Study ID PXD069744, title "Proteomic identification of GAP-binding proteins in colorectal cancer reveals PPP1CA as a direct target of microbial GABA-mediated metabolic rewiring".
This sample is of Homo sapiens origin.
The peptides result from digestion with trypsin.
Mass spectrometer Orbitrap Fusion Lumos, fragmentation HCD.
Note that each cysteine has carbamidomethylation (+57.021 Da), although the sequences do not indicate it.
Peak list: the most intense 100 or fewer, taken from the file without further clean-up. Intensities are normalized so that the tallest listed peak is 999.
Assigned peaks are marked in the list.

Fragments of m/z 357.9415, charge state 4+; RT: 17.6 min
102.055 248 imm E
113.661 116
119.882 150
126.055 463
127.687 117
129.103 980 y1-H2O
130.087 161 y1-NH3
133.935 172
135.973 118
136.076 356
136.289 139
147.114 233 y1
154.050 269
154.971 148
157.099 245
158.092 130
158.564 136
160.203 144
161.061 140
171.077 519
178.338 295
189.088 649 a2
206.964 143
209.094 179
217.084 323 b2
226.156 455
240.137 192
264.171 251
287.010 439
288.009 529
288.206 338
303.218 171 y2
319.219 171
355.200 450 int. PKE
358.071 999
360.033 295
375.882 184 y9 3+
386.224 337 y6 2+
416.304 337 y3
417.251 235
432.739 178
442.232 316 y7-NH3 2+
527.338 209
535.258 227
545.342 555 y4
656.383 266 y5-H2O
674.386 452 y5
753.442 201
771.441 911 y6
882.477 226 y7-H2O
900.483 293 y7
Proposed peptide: SESPKEPEQ(+0.98)LRK - 99%
Modified residues: deamidation on Q9
Molecular formula: C60H101N17O23
Theoretical neutral mass: 1427.7256 Da
Error: +7.9 ppm
Cleavages seen: 9 of 11
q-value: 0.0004
Order taken from the database: S1-E2, P4-K5